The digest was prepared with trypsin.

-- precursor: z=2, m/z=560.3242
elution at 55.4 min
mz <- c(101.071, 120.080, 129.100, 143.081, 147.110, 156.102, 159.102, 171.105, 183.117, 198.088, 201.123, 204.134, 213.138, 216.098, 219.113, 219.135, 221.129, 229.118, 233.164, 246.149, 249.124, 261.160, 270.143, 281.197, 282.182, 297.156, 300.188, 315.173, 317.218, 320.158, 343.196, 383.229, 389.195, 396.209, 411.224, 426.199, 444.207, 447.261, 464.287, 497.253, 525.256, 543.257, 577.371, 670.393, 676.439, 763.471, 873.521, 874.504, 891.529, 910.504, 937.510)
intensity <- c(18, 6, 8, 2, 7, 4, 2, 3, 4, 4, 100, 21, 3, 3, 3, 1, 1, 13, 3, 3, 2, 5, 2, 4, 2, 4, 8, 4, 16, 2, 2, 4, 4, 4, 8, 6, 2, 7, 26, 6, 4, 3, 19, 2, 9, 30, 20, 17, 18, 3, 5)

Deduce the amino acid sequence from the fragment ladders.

A neutral mass of 1118.634 Da follows from the precursor at m/z 560.3242 with charge 2+.

Reading the y ions from the C-terminus, with water plus a proton (19.018) as the start:
y2 204.134: +185.116 = a gap that fits G + K (order open)
y3 317.218: +113.084 = L/I
y4 464.287: +147.069 = F
y5 577.371: +113.084 = L/I
y6 676.439: +99.068 = V
y7 763.471: +87.032 = S
y8 891.529: +128.058 = Q
How far from the last y ion to MH+? 228.11 = a gap that fits D + L/I, or E + V, or M + P (order open)

b series, reading in from the N-terminus, initial value a proton (1.007):
b2 229.118: +228.111 = a gap that fits D + L/I, or E + V, or M + P (order open)
b4 444.207: +215.089 = a gap that fits N + T, or Q + S (order open)

From these steps alone: [gap 228.111]QSVLFL[gap 185.116]. L is written for L/I.

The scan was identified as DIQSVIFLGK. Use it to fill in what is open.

- DI: calculated 228.111, observed 228.111
- GK: calculated 185.116, observed 185.116
Calculated mass 1118.634 Da; observed 1118.634 Da.

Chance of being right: 99%
Ions assigned:
* 101.071 = immonium Q
* 120.080 = immonium F
* 198.088 = int. QS-H2O
* 201.123 = a2
* 204.134 = y2
* 216.098 = int. QS
* 229.118 = b2
* 233.164 = int. IF-CO
* 261.160 = int. IF
* 300.188 = y3-NH3
* 317.218 = y3
* 426.199 = b4-H2O
* 444.207 = b4
* 447.261 = y4-NH3
* 464.287 = y4
* 577.371 = y5
* 676.439 = y6
* 763.471 = y7
* 873.521 = y8-H2O
* 874.504 = y8-NH3
* 891.529 = y8